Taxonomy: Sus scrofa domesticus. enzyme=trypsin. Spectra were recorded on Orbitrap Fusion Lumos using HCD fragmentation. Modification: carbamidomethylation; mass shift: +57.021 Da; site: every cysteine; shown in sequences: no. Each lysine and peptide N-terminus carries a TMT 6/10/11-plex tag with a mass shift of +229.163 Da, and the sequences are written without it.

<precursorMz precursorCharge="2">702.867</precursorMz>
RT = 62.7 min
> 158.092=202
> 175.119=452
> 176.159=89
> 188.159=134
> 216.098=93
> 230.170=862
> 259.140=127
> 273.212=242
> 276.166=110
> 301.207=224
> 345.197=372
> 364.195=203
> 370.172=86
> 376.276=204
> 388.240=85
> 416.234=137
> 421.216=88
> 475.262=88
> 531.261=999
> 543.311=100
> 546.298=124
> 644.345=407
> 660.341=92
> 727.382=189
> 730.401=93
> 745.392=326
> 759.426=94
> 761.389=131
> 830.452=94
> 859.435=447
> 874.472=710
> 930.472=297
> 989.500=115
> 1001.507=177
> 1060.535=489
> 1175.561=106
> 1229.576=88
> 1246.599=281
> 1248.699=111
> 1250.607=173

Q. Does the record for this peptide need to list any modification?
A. No, none to report.

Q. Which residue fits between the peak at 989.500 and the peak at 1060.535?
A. Delta = 71.035; match: alanine (A) (residue mass 71.037).

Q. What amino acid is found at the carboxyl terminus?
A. Arginine, symbol R.

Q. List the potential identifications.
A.
1) DADLTNAAQTR (99%)

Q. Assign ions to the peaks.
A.
- y1-NH3, 158.092
- y1, 175.119
- internal TN, 216.098
- tag ion, 230.170
- y2-NH3, 259.140
- y2, 276.166
- b1, 345.197
- a2, 388.240
- b2, 416.234
- y4, 475.262
- b3, 531.261
- y5, 546.298
- b4, 644.345
- y6, 660.341
- b5-H2O, 727.382
- b5, 745.392
- y7, 761.389
- b6, 859.435
- y8, 874.472
- b7, 930.472
- y9, 989.500
- b8, 1001.507
- y10, 1060.535

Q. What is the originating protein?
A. GDP-L-fucose synthase (GFUS, A0A5G2R675), residues 195 to 205 (shared; other genes: 8).

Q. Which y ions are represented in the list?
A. y1, y2, y4, y5, y6, y7, y8, y9 and y10.

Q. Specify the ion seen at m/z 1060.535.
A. mz=1060.535; ion=y10; description=the last 10 residues (ADLTNAAQTR), charge 1+